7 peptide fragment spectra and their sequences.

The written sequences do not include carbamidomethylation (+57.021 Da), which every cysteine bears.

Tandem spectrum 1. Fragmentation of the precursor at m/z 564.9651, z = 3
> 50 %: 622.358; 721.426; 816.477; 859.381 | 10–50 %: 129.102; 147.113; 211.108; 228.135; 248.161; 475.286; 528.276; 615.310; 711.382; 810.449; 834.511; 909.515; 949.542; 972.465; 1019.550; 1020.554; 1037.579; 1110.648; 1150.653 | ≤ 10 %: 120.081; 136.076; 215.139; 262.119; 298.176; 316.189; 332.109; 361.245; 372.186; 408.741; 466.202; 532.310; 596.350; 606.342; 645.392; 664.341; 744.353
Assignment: KQN[Deamidated]GVSEDLVFNLTK [strong, 95%]
Elemental formula: C74H121N19O26 | Protein's organism: Trichoplusia ni
Peak labels: b2-18^2+ (120.08); y1-18 (129.10); y1 (147.11); internal LT (215.14); internal NL (228.14); y2 (248.16); internal FN (262.12); internal SED (332.11); y3 (361.25); b3 (372.19); y4 (475.29); b5 (528.28); b6 (615.31); y5 (622.36); y6 (721.43); b7 (744.35); y7 (834.51); b8 (859.38); y8 (949.54); b9 (972.47)

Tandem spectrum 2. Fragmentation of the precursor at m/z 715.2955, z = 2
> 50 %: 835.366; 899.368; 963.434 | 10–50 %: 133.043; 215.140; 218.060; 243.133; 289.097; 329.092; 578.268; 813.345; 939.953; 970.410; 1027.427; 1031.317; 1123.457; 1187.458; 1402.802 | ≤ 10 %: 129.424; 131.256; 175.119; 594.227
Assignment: LECGASSM[Oxidation]QGW[Dioxidation]R [strong, 85%]
Elemental formula: C56H88N18O22S2
Peak labels: immonium C(cam) (133.04); y1 (175.12); a2 (215.14); internal CG (218.06); b2 (243.13); internal CGA (289.10); y4 (578.27); y10^2+ (594.23); y7-64 (835.37); y7 (899.37); y9-64 (963.43); y8 (970.41); y9 (1027.43); y10-64 (1123.46); y10 (1187.46)

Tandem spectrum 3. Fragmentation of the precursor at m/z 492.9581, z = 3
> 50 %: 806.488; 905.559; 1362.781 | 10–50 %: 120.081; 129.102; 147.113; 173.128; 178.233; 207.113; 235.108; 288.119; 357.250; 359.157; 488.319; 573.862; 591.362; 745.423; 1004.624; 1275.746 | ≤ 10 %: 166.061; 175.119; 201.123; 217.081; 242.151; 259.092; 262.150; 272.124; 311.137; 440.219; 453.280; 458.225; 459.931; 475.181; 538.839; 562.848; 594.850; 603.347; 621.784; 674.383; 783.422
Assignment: ISEAAVVSKPHPIK picked at isotope +1 [very strong, 99%]
Elemental formula: C67H114N18O19 | Protein's organism: Trichoplusia ni
Peak labels: y1-18 (129.10); y1 (147.11); a2 (173.13); b2 (201.12); internal SE (217.08); internal AAV (242.15); internal EAA (272.12); internal SEA (288.12); y3 (357.25); internal SEAA (359.16); y8^2+ (453.28); y11^2+ (573.86); y5 (591.36); y7 (806.49); y8 (905.56); y9 (1004.62); y12 (1275.75); y13 (1362.78)

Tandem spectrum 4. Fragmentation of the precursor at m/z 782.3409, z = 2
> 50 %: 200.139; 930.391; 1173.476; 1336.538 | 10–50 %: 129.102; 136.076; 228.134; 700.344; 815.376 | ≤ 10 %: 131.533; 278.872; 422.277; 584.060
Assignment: NIYNEN[Deamidated]DFNTYR [strong, 90%]
Elemental formula: C68H94N18O25 | Protein's organism: Trichoplusia ni
Peak labels: immonium Y (136.08); a2 (200.14); b2 (228.13); y5 (700.34); y6 (815.38); y7 (930.39); y9 (1173.48); y10 (1336.54)

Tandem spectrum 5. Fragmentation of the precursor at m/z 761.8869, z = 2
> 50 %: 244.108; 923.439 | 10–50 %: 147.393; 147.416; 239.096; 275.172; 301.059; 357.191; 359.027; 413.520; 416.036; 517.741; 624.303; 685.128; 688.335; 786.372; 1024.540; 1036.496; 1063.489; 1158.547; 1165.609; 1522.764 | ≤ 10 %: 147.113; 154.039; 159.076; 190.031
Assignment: GWILQHATSHDAGK picked at isotope +2 [strong, 90%]
Elemental formula: C67H101N21O20
Peak labels: y1 (147.11); b2 (244.11); y3 (275.17); b3 (357.19); y10-17^2+ (517.74); y8 (786.37); y9 (923.44)

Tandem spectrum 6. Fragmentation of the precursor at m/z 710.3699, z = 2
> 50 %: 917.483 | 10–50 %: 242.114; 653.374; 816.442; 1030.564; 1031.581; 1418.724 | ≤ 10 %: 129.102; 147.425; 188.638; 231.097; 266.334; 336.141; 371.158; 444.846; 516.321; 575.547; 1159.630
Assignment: ASTEITYHEIVR picked at isotope +1 [very strong, 99%]
Elemental formula: C62H99N17O21
Peak labels: internal TE (231.10); b3-18 (242.11); b4-18 (371.16); y4 (516.32); y5 (653.37); y6 (816.44); y7 (917.48); y8 (1030.56); y9 (1159.63)

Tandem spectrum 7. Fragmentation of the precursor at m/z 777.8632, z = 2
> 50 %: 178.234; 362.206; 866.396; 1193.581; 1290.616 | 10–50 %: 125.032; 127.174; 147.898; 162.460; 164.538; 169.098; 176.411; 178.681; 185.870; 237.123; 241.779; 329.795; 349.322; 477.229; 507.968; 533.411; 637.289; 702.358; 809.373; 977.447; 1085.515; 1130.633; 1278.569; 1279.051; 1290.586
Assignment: YTPAQQGGQFN[Deamidated]SGAK [strong, 90%]
Elemental formula: C67H99N19O24
Peak labels: a2 (237.12); y4 (362.21); y5 (477.23); y13-17^2+ (637.29); y8 (809.37); y9 (866.40); y10-17 (977.45); y13 (1290.62)

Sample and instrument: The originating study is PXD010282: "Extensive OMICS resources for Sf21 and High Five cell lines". The study's record names Spodoptera frugiperda and Trichoplusia ni. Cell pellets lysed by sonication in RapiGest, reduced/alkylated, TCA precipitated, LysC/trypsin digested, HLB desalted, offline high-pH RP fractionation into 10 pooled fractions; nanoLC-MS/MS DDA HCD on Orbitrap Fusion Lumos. Protease used: trypsin. Fragments with a clear isotope pattern were recalculated as singly charged ions.